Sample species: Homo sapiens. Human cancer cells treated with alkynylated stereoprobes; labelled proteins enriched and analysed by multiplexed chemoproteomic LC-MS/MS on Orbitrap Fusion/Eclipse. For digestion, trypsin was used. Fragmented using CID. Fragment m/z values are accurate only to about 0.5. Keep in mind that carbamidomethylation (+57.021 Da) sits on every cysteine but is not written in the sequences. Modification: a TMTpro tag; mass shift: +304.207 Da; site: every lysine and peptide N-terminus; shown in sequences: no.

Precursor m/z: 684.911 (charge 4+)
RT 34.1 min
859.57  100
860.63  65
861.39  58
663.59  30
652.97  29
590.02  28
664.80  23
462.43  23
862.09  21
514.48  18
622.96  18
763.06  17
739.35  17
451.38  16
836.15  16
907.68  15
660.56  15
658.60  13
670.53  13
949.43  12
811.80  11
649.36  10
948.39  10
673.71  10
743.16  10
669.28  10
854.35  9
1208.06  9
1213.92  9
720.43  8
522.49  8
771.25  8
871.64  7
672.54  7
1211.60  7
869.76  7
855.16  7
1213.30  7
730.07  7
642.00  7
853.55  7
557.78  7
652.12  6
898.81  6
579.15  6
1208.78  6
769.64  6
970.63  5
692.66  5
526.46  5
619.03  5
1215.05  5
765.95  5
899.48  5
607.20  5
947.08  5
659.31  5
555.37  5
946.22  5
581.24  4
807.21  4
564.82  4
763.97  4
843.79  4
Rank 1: AKDQGKPEVGEYAK (prob. 95%)
Chemical formula: C98[13C]28H206N22[15N]8O35 | Intensity explained: 20% | Bonds covered: 6 of 13 | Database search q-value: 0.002 | Organism: Homo sapiens | Order not fixed by the main ion series: A1-D3, G5-E8, G10-Y12
Assignments: 451.38: y1 | 462.43: b3²⁺ | 522.49: y2 | 526.46: b4²⁺ | 590.02: y8-H2O²⁺ or b8³⁺ | 622.96: b9³⁺ | 739.35: b12³⁺ | 763.06: b13³⁺ | 843.79: y10²⁺ | 853.55: y5-H2O | 871.64: y5 | 907.68: y11²⁺ | 970.63: y6